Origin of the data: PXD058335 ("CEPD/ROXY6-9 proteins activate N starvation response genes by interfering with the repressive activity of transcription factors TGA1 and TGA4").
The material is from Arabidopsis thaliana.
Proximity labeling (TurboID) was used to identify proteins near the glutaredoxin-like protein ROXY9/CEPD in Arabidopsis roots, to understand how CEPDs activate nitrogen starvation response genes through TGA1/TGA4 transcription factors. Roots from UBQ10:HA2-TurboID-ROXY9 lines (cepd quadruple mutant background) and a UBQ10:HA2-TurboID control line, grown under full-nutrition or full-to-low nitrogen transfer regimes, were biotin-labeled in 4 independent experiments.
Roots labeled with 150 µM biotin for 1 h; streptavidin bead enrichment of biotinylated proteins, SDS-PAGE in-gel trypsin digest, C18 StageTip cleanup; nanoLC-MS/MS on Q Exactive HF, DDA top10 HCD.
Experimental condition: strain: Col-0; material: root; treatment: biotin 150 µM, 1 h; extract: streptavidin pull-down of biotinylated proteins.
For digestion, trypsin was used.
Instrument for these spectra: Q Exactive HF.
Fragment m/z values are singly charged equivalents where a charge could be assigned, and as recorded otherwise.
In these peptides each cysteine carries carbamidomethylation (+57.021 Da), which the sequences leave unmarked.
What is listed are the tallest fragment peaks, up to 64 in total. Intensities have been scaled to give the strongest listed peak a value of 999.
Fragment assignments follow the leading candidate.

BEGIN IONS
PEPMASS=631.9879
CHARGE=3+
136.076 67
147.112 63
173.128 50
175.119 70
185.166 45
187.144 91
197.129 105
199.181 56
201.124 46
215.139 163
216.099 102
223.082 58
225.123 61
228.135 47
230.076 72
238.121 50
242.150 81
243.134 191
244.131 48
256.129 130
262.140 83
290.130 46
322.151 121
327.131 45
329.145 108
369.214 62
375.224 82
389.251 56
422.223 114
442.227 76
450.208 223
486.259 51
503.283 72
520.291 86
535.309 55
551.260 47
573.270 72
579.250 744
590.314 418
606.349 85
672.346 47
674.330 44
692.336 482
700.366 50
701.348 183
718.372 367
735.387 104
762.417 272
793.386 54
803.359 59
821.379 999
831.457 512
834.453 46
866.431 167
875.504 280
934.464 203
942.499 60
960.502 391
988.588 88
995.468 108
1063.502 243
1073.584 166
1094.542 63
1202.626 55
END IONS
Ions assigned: 147.112: y1 | 230.076: b2 | 329.145: b3 | 422.223: y4 | 442.227: b4 | 535.309: y5 | 573.270: b5 | 606.349: y6 | 735.387: y7 | 866.431: y8 | 995.468: y9 | 1094.542: y10
Putative IDs:
  NDVLMVQVEMEAISSTK (highly likely, 90%)
PTMs: none; Elemental formula: C79H136N20O29S2; Calculated mass: 1892.9224 Da; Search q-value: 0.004; Measured neutral mass: 1892.942 Da; Order not shown by the fragments: N1-D2, V6-Q7, S14-T16